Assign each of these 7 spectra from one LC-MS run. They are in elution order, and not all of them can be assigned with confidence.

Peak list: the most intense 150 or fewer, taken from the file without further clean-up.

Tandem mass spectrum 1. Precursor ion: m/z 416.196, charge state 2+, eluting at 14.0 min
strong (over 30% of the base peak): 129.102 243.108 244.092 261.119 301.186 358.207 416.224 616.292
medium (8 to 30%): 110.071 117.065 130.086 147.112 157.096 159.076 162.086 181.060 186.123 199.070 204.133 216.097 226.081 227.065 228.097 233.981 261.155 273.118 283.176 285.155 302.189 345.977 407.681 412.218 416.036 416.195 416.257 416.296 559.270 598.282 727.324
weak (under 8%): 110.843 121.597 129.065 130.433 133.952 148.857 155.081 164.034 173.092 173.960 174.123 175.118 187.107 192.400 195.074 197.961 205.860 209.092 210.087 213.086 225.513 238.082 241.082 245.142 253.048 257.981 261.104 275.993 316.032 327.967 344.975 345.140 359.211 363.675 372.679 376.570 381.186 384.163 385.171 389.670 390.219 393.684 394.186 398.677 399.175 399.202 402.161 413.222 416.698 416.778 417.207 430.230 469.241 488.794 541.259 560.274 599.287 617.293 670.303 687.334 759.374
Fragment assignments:
* 147.112 = y1
* 204.133 = y2
* 301.186 = y3
* 430.230 = y4
* 616.292 = y5
* 372.679 = y6 2+
* 216.097 = b2
* 402.161 = b3
* 129.102 = y1-H2O
* 130.086 = y1-NH3
* 186.123 = y2-H2O
* 187.107 = y2-NH3
* 283.176 = y3-H2O
* 412.218 = y4-H2O
* 598.282 = y5-H2O
* 727.324 = y6-NH3
* 363.675 = y6-H2O 2+
* 199.070 = b2-NH3
* 407.681 = parent-NH3 2+
* 416.195 = parent 2+
* 302.189 = y3 iso1
* 413.222 = y4-H2O iso1
* 599.287 = y5-H2O iso1
* 617.293 = y5 iso1
Rank 1: SQE(+57.02)EPGK (weak, 55%); or (+57.02)-SQEEPGK (very weak, 15%)

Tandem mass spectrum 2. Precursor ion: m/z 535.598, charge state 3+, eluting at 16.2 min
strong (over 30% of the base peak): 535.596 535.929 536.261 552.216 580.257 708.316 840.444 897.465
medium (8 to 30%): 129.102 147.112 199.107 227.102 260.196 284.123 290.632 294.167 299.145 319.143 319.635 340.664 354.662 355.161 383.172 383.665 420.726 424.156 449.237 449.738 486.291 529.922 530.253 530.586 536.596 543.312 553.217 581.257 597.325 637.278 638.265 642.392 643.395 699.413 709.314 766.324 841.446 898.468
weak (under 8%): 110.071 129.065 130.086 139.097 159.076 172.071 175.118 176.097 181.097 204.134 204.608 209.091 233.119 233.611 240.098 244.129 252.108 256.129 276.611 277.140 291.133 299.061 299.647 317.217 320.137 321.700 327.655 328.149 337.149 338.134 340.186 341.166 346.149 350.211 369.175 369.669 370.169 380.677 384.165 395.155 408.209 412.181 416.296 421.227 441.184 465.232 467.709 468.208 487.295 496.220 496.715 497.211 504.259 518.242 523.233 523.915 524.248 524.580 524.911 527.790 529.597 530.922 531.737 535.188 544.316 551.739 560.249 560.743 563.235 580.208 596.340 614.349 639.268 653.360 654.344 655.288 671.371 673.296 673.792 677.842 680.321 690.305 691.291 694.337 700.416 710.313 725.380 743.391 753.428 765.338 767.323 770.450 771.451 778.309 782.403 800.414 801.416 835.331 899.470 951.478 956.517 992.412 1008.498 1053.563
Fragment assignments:
* 147.112 = y1
* 260.196 = y2
* 486.291 = y4
* 614.349 = y5
* 800.414 = y6
* 897.465 = y7
* 449.237 = y7 2+
* 294.167 = b2
* 408.209 = b3
* 204.608 = b3 2+
* 465.232 = b4
* 233.119 = b4 2+
* 580.257 = b5
* 290.632 = b5 2+
* 708.316 = b6
* 354.662 = b6 2+
* 496.220 = b8 2+
* 560.249 = b9 2+
* 673.296 = b11 2+
* 129.102 = y1-H2O
* 130.086 = y1-NH3
* 596.340 = y5-H2O
* 597.325 = y5-NH3
* 782.403 = y6-H2O
* 1008.498 = y8-NH3
* 504.259 = y8-H2O 2+
* 277.140 = b2-NH3
* 563.235 = b5-NH3
* 690.305 = b6-H2O
* 691.291 = b6-NH3
* 346.149 = b6-NH3 2+
* 551.739 = b9-NH3 2+
* 680.321 = a6
* 529.597 = parent-H2O 3+
* 529.922 = parent-NH3 3+
* 535.596 = parent 3+
* 337.149 = internal QPE-H2O
* 340.186 = internal PEL
* 355.161 = internal QPE
* 412.181 = internal QPE(+57.02)
* 424.156 = internal HNGD
* 110.071 = imm H
* 291.133 = b5 2+ iso1
* 449.738 = y7 2+ iso1
* 487.295 = y4 iso1
* 530.253 = parent-NH3 3+ iso1
* 530.586 = parent-NH3 3+ iso2
* 530.922 = parent-NH3 3+ iso3
* 535.929 = parent 3+ iso1
* 536.261 = parent 3+ iso2
* 536.596 = parent 3+ iso3
* 581.257 = b5 iso1
* 673.792 = b11 2+ iso1
* 709.314 = b6 iso1
* 710.313 = b6 iso2
* 801.416 = y6 iso1
* 898.468 = y7 iso1
* 899.470 = y7 iso2
Rank 1: RHNGDQPE(+57.02)QPELK (weak, 40%); or RHNGDQPEQPE(+57.02)LK (very weak, 30%)

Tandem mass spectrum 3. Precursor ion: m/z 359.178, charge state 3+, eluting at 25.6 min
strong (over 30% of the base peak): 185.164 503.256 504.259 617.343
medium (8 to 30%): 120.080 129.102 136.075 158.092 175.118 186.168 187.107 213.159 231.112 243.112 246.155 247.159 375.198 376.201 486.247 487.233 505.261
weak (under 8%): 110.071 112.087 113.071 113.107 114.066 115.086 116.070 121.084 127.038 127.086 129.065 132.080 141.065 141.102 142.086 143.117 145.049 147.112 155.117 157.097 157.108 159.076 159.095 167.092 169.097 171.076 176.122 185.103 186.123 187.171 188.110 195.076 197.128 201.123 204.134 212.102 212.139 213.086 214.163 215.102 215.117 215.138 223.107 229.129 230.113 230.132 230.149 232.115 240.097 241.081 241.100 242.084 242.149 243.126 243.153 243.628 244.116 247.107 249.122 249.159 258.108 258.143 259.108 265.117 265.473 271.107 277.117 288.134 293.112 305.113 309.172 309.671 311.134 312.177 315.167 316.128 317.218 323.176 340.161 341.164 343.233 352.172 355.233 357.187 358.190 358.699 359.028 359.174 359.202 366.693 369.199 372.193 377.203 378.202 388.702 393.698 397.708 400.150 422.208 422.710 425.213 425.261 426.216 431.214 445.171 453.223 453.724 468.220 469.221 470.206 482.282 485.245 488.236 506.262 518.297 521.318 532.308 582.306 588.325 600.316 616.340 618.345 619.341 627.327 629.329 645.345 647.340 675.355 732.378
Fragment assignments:
* 175.118 = y1
* 369.199 = y2
* 185.103 = y2 2+
* 482.282 = y3
* 645.345 = y4
* 323.176 = y4 2+
* 732.378 = y5
* 366.693 = y5 2+
* 431.214 = y6 2+
* 215.102 = b2
* 157.108 = y1-H2O
* 158.092 = y1-NH3
* 352.172 = y2-NH3
* 422.208 = y6-H2O 2+
* 187.107 = a2
* 359.174 = parent 3+
* 110.071 = imm H
* 112.087 = imm R-NH3
* 136.075 = imm Y
* 159.095 = y1-NH3 iso1
* 176.122 = y1 iso1
* 188.110 = a2 iso1
* 422.710 = y6-H2O 2+ iso1
Rank 1: DVESYIH(+57.02)R (weak, 40%)

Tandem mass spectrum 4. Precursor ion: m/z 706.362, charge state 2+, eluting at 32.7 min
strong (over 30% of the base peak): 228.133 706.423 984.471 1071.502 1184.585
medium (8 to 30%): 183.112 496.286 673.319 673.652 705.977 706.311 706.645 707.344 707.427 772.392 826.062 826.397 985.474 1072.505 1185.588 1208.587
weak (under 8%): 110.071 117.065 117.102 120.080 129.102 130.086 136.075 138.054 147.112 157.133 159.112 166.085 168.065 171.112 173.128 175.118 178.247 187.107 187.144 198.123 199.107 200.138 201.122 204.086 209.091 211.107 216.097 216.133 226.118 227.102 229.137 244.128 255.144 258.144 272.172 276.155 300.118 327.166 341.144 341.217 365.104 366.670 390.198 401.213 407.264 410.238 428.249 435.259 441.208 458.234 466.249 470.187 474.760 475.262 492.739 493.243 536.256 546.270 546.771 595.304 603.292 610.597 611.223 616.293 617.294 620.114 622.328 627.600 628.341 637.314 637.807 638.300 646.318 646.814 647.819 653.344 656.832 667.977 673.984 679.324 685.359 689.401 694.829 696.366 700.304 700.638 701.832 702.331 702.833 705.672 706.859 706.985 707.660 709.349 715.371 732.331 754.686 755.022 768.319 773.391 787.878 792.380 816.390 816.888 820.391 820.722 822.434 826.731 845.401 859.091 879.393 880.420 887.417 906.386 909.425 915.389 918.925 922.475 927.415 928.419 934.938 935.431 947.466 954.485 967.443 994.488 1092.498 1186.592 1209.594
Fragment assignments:
* 175.118 = y1
* 458.234 = y3
* 628.341 = y5
* 685.359 = y6
* 772.392 = y7
* 887.417 = y8
* 984.471 = y9
* 492.739 = y9 2+
* 1071.502 = y10
* 536.256 = y10 2+
* 1184.585 = y11
* 656.832 = y12 2+
* 228.133 = b2
* 341.217 = b3
* 428.249 = b4
* 954.485 = b10
* 441.208 = y3-NH3
* 967.443 = y9-NH3
* 211.107 = b2-NH3
* 410.238 = b4-H2O
* 709.349 = b7-H2O
* 200.138 = a2
* 171.112 = internal GL
* 173.128 = internal IS-CO
* 183.112 = internal IS-H2O
* 201.122 = internal IS
* 300.118 = internal SPD
* 229.137 = b2 iso1
* 493.243 = y9 2+ iso1
* 773.391 = y7 iso1
* 985.474 = y9 iso1
* 1072.505 = y10 iso1
* 1185.588 = y11 iso1
* 1186.592 = y11 iso2
Rank 1: VQISPDSGGLPE(+57.02)R (moderate, 75%)

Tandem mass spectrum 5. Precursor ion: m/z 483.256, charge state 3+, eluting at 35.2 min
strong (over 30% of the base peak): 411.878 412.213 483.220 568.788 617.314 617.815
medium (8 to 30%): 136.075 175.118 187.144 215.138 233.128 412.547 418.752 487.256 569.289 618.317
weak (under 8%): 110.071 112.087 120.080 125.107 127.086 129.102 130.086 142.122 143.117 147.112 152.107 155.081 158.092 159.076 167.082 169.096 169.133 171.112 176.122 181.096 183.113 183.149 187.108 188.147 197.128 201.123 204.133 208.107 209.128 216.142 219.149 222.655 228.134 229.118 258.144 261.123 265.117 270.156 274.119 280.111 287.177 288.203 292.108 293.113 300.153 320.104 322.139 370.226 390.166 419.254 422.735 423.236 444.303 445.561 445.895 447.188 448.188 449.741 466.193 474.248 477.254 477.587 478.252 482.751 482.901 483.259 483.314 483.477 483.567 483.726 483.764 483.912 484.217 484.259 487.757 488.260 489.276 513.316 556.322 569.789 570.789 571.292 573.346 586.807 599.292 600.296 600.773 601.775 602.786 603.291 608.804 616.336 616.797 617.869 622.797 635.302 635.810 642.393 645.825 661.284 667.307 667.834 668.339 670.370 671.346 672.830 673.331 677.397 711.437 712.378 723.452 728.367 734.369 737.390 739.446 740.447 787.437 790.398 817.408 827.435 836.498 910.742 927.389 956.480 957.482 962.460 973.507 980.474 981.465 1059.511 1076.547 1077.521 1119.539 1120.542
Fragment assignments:
* 175.118 = y1
* 444.303 = y3
* 222.655 = y3 2+
* 573.346 = y4
* 287.177 = y4 2+
* 422.735 = y6 2+
* 973.507 = y7
* 487.256 = y7 2+
* 568.788 = y8 2+
* 617.314 = y9 2+
* 411.878 = y9 3+
* 667.834 = y10 2+
* 445.561 = y10 3+
* 215.138 = b2
* 158.092 = y1-NH3
* 556.322 = y4-NH3
* 728.367 = y5-NH3
* 827.435 = y6-NH3
* 956.480 = y7-NH3
* 1119.539 = y8-NH3
* 608.804 = y9-NH3 2+
* 197.128 = b2-H2O
* 187.144 = a2
* 477.254 = parent-H2O 3+
* 483.259 = parent 3+
* 201.123 = internal EV-CO
* 229.118 = internal EV
* 233.128 = internal PY-CO
* 261.123 = internal PY
* 265.117 = internal YE-CO
* 293.113 = internal YE
* 390.166 = internal PYE
* 661.284 = internal PYEVD(+57.02)
* 112.087 = imm R-NH3
* 136.075 = imm Y
* 176.122 = y1 iso1
* 188.147 = a2 iso1
* 216.142 = b2 iso1
* 412.213 = y9 3+ iso1
* 412.547 = y9 3+ iso2
* 445.895 = y10 3+ iso1
* 477.587 = parent-H2O 3+ iso1
* 487.757 = y7 2+ iso1
* 488.260 = y7 2+ iso2
* 569.289 = y8 2+ iso1
* 569.789 = y8 2+ iso2
* 617.815 = y9 2+ iso1
* 618.317 = y9 2+ iso2
* 668.339 = y10 2+ iso1
* 957.482 = y7-NH3 iso1
* 1120.542 = y8-NH3 iso1
Rank 1: LTPYEVD(+57.02)ELRR (moderate, 70%)

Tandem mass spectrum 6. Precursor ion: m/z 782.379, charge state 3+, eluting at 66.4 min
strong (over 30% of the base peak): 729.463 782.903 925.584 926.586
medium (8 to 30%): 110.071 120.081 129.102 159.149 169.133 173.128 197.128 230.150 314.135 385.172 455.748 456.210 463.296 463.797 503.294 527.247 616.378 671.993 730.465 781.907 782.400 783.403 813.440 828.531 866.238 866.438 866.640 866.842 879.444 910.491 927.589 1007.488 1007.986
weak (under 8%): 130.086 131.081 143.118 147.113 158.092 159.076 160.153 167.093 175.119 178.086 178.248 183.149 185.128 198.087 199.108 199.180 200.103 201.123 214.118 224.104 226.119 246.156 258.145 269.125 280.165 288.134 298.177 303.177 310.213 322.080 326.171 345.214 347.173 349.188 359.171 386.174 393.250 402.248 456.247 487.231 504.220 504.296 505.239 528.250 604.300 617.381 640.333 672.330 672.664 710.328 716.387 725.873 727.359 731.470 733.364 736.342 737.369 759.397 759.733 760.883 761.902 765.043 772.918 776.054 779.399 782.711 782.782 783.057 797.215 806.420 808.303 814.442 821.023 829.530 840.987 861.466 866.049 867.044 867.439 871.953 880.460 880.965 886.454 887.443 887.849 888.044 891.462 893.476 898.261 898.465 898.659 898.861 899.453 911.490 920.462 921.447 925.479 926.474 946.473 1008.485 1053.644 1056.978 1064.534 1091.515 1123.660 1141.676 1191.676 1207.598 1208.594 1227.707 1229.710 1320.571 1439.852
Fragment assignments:
* 175.119 = y1
* 303.177 = y2
* 402.248 = y3
* 503.294 = y4
* 616.378 = y5
* 729.463 = y6
* 828.531 = y7
* 925.584 = y8
* 463.296 = y8 2+
* 1053.644 = y9
* 1227.707 = y11
* 347.173 = b3
* 158.092 = y1-NH3
* 487.231 = b5-H3PO4
* 808.303 = b8-H3PO4
* 1320.571 = b13-H3PO4
* 226.119 = internal APG
* 280.165 = internal PLS-H2O
* 298.177 = internal PLS
* 310.213 = internal PVL
* 322.080 = internal PGS(+79.97)
* 120.081 = imm F
* 463.797 = y8 2+ iso1
* 504.296 = y4 iso1
* 617.381 = y5 iso1
* 730.465 = y6 iso1
* 731.470 = y6 iso2
* 829.530 = y7 iso1
* 926.586 = y8 iso1
* 927.589 = y8 iso2
Rank 1: FAQS(+79.97)APGS(+79.97)PLSSQPVLITVQR isolated at M+2 (strong, 85%); or FAQSAPGS(+79.97)PLS(+79.97)SQPVLITVQR isolated at M+2 (very weak, 5%)

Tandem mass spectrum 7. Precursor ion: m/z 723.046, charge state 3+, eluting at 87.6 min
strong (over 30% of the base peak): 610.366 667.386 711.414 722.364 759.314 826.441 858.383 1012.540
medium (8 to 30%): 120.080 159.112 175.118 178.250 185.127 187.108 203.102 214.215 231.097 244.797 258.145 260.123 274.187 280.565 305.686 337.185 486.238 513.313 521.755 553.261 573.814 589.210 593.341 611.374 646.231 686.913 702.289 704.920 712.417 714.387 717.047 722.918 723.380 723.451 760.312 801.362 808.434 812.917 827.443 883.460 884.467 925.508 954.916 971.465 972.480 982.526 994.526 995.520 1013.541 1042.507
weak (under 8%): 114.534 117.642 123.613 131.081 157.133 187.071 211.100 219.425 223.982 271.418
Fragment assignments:
* 175.118 = y1
* 274.187 = y2
* 513.313 = y5
* 610.366 = y6
* 305.686 = y6 2+
* 711.414 = y7
* 826.441 = y8
* 925.508 = y9
* 1012.540 = y10
* 231.097 = b2
* 589.210 = b5
* 646.231 = b6
* 759.314 = b7
* 858.383 = b8
* 971.465 = b9
* 1042.507 = b10
* 593.341 = y6-NH3
* 808.434 = y8-H2O
* 994.526 = y10-H2O
* 995.520 = y10-NH3
* 203.102 = a2
* 717.047 = parent-H2O 3+
* 157.133 = internal IA-CO
* 159.112 = internal SV-CO
* 185.127 = internal IA
* 187.071 = internal GE
* 187.108 = internal SV
* 337.185 = internal PPAA
* 611.374 = y6 iso1
* 712.417 = y7 iso1
* 760.312 = b7 iso1
* 827.443 = y8 iso1
* 1013.541 = y10 iso1
Rank 1: TED(+57.02)GEGIVIALSVDTPPAAVR (very weak, 35%); or TEDGE(+57.02)GIVIALSVDTPPAAVR (very weak, 35%)

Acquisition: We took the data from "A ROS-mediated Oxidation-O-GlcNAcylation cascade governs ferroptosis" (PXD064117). Sampled organism(s): Homo sapiens. The study examines how ferroptosis-induced reactive oxygen species oxidise and activate O-GlcNAc transferase (OGT), which O-GlcNAcylates FOXK2 to drive SLC7A11 transcription and ferroptosis resistance in hepatocellular carcinoma. Immunoprecipitated FOXK2 and gel-purified OGT were digested and analysed by LC-MS/MS to map O-GlcNAcylation and oxidation sites. FOXK2 immunoprecipitates digested by S-Trap with trypsin/LysC; OGT gel bands in-gel trypsin digested, C8 ZipTip cleanup. nanoAcquity UPLC C18 nanoLC on Orbitrap Fusion Lumos; HCD-product-dependent EThcD for FOXK2, HCD for OGT. Conditions of this sample: material: immunoprecipitated FOXK2 protein; extract: FOXK2 immunoprecipitation, S-Trap digest. For digestion, trypsin was used. Instrument used: Orbitrap Fusion Lumos. Fragmentation used: HCD.